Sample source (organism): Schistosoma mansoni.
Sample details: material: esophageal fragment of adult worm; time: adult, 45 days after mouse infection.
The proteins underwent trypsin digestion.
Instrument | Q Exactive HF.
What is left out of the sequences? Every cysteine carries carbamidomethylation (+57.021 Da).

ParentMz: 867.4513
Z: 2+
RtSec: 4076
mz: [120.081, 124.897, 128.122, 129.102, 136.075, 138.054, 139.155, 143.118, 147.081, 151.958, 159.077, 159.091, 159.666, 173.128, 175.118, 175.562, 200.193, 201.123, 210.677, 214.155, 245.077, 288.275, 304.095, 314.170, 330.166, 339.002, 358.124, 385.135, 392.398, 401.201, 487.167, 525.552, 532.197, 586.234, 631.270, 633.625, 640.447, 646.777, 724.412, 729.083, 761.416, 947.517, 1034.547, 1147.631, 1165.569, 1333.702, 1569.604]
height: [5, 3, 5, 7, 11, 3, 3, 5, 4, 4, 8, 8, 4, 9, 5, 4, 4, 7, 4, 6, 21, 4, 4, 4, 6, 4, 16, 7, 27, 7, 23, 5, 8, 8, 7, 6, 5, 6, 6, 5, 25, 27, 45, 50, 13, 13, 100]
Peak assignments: 175.118 y1 +R, 761.416 y7, 947.517 y9 +SV, 1034.547 y10 +S, 1147.631 y11 +L, 1333.702 y12 +W, 201.123 b2 +TV, 330.166 b3 +E, 401.201 b4 +A, 173.128 a2, 159.091 W immonium
Top candidate: TVEAWLSSVTSTPVTR (prob. 0.99)
PTMs: none
Formula: C76H124N20O26
Theoretical neutral mass: 1732.8996 Da
Error: -6.6 ppm
From protein: Laminin subunit alpha-1 (A0A5K4FDV5)
Organism: Schistosoma mansoni
Neutral mass: 1732.888 Da
Order not shown by the fragments: T1-V2, S8-V9, T10-T15